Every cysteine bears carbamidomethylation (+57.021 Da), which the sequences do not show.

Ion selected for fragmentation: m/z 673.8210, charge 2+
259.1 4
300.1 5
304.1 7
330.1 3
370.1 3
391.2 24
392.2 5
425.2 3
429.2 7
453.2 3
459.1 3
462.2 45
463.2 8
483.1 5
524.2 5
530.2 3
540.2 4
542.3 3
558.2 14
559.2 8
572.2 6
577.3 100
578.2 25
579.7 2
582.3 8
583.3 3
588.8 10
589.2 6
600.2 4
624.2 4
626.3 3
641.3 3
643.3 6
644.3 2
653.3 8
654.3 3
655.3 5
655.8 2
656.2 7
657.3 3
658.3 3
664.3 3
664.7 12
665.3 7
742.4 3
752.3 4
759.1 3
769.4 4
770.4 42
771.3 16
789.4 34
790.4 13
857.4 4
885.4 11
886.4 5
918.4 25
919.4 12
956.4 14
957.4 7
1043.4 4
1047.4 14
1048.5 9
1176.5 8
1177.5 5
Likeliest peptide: VAEQ[Deamidated]ELVDASER (99%)
Modified residues: deamidation on Q4 | Monoisotopic mass: 1345.6361 Da | Error: -6.4 ppm | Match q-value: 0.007 | Neutral mass: 1345.627 Da
Fragment annotation: 577.3 y5; 462.2 y4; 770.4 b7; 789.4 y7; 578.2 y5 13C; 918.4 y8; 391.2 y3; 771.3 b7 13C; 956.4 b9; 1047.4 y9; 558.2 b5; 790.4 y7 13C; 919.4 y8 13C; 664.7 parent-H2O²⁺; 885.4 b8; 588.8 y10²⁺; 1048.5 y9 13C; 653.3 b6-H2O; 463.2 y4 13C; 1176.5 y10; 429.2 b4; 304.1 y2; 957.4 b9 13C; 643.3 a6; 886.4 b8 13C; 392.2 y3 13C; 524.2 y9²⁺; 1177.5 y10 13C; 300.1 b3; 752.3 b7-H2O; 1043.4 b10; 540.2 b5-H2O; 624.2 y11²⁺; 857.4 a8; 742.4 a7; 658.3 y6-H2O; 530.2 a5

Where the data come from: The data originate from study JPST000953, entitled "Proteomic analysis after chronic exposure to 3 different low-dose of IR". Proteins were cut into peptides with trypsin. Fragments were measured at unit resolution, so match them within 0.5 m/z.